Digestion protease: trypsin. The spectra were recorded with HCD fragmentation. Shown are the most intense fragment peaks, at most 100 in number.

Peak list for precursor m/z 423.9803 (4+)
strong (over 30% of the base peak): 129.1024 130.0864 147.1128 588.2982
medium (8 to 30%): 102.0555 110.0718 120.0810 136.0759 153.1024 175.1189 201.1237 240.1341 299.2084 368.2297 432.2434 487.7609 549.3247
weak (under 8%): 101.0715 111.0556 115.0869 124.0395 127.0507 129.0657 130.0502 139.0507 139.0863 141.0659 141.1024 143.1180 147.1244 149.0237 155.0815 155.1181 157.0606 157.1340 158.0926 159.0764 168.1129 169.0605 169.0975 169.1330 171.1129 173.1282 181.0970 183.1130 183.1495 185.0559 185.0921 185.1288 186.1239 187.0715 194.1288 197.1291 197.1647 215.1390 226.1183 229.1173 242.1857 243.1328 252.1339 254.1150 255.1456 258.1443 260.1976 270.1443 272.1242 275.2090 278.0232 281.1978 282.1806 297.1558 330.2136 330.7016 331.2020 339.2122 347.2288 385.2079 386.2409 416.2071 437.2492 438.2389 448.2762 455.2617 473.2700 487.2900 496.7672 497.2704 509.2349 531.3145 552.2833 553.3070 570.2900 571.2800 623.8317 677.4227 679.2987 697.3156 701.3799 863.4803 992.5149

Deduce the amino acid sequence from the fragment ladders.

The precursor at m/z 423.9803 with charge 4+ has a neutral mass of 1691.892 Da.

Reading the y ions from the C-terminus, with water plus a proton (19.018) as the start:
y1 147.1128: +128.0950 = K
y2 260.1976: +113.0848 = L/I
y3 347.2288: +87.0312 = S
y4 448.2762: +101.0474 = T
y5 549.3247: +101.0485 = T
y6 677.4227: +128.0980 = K
y8 863.4803: +186.0576 = maybe A + D, or E + G; order not shown
y9 992.5149: +129.0346 = E
Gap from the last y ion to MH+: 700.38 = a gap, not read here

b series, N-terminal residue first, counted from a proton (1.007):
b2 186.1239: +185.1166 = maybe G + K; order not shown
b3 299.2084: +113.0845 = L/I
b4 386.2409: +87.0325 = S
b5 473.2700: +87.0291 = S
b6 588.2982: +115.0282 = D
b7 701.3799: +113.0817 = L/I

The steps fix {185.1166}LSSDLE{186.0576}KTTSLK, where a mass stands for residues that they leave open. Read L as L or I.

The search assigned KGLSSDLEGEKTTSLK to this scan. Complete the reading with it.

The gap of 185.1166 is KG, calculated 185.116.
The gap of 186.0576 is GE, calculated 186.064.
Total: 1691.894 Da calculated, 1691.892 Da from the precursor.

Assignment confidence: confident
Fragment annotation:
129.1024	y1-H2O
588.2982	b6
130.0864	y1-NH3
147.1128	y1
487.7609	y9-H2O++
102.0555	immonium E
549.3247	y5
201.1237	internal LS
368.2297	b4-H2O
432.2434	y8++
240.1341	internal EK-H2O
299.2084	b3
570.2900	b6-H2O
677.4227	y6
260.1976	y2
386.2409	b4
215.1390	internal LE-CO
863.4803	y8
455.2617	b5-H2O
473.2700	b5
159.0764	internal EG-CO
171.1129	internal GL
701.3799	b7
448.2762	y4
347.2288	y3
187.0715	internal EG
281.1978	b3-H2O
339.2122	y6++
571.2800	b6-NH3
496.7672	y9++
183.1130	internal LS-H2O
531.3145	y5-H2O
553.3070	y10++
173.1282	internal LS-CO
169.0975	b2-NH3
242.1857	y2-H2O
186.1239	b2
258.1443	internal EK
143.1180	internal GL-CO
282.1806	b3-NH3
141.1024	b3-H2O++
168.1129	b2-H2O
169.0605	internal EG-H2O
243.1328	internal LE
992.5149	y9
229.1173	internal DL
330.2136	y6-H2O++
330.7016	y6-NH3++